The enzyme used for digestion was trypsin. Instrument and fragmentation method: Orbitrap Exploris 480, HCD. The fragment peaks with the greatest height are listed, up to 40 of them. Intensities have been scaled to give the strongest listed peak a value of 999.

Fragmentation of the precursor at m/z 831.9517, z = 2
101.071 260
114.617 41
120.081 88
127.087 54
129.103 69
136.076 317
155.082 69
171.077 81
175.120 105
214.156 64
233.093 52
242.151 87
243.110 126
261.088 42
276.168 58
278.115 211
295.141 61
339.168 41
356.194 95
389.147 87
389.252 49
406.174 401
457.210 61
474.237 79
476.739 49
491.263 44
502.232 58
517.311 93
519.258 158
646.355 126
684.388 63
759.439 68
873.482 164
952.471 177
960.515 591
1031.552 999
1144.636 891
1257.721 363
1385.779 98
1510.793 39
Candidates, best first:
- YNQLLASNIEQLTR [99%]
Modifications: none
Formula: C72H119N21O24
Mass error: +9.1 ppm
Matched intensity: 85%
Bond coverage: 12 of 13
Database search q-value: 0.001
Observed mass: 1661.889 Da
Stretches of unproven order: Y1-N2
Labelled peaks:
101.071 260 Imm-Q
114.617 41 none
120.081 88 none
127.087 54 none
129.103 69 none
136.076 317 Imm-Y
155.082 69 none
171.077 81 none
175.120 105 y1
214.156 64 int(QL-CO)
233.093 52 none
242.151 87 int(QL)
243.110 126 int(NQ)
261.088 42 b2-NH3
276.168 58 y2
278.115 211 b2
295.141 61 none
339.168 41 none
356.194 95 int(NQL)
389.147 87 b3-NH3
389.252 49 y3
406.174 401 b3
457.210 61 none
474.237 79 none
476.739 49 none
491.263 44 a4
502.232 58 b4-NH3
517.311 93 y4
519.258 158 b4
646.355 126 y5
684.388 63 y12-H2O(2+)
759.439 68 y6
873.482 164 y7
952.471 177 none
960.515 591 y8
1031.552 999 y9
1144.636 891 y10
1257.721 363 y11
1385.779 98 y12
1510.793 39 none